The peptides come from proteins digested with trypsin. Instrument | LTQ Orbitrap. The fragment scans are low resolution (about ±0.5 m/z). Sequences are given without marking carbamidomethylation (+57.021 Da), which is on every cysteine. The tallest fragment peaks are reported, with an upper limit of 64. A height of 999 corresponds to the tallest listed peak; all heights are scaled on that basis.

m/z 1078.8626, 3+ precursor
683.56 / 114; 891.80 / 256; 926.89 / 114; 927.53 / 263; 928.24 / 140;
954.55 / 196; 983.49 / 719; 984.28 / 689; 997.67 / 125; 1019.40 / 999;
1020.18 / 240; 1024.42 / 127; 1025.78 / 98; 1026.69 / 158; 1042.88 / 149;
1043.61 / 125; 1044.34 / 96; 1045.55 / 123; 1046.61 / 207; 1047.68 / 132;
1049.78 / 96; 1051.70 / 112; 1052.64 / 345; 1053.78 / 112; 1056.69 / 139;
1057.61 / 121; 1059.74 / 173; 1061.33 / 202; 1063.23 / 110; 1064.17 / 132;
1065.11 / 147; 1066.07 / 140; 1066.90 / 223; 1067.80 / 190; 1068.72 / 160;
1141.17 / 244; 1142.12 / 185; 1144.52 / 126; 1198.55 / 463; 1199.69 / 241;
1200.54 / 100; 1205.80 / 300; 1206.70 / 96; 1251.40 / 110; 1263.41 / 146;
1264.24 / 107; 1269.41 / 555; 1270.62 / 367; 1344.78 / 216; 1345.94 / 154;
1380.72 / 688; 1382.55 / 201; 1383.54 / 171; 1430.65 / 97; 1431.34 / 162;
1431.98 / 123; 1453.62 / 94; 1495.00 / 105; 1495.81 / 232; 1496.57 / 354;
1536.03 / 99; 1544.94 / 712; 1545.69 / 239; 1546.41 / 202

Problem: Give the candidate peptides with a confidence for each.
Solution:
1) NKVLEVAKDFPEYTFAIADEEDYATEVK, confident

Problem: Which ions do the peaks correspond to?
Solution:
mz,ion
683.56,b6
891.80,b15^2+
926.89,b16^2+
954.55,y8
983.49,b17^2+
997.67,y17^2+ or b9
1019.40,b18^2+
1141.17,b20^2+
1144.52,b10
1198.55,y10
1199.69,y10 13C
1205.80,b21^2+
1263.41,b22^2+
1269.41,y11
1344.78,b23^2+
1382.55,y12
1383.54,y12 13C
1430.65,b25^2+
1453.62,y13
1496.57,y26^2+
1544.94,b27^2+

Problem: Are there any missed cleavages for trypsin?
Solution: n = 2; after K2 and K8.

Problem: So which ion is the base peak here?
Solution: The peak at m/z 1019.40 is assigned to b18^2+, which represents the first 18 residues (NKVLEVAKDFPEYTFAIA), charge 2+.

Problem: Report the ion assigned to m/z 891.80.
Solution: The signal at m/z 891.80 is annotated b15^2+: the first 15 residues (NKVLEVAKDFPEYTF), charge 2+.

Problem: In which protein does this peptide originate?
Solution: Protein disulfide-isomerase A4 (Pdia4, P08003), residues 429 to 456.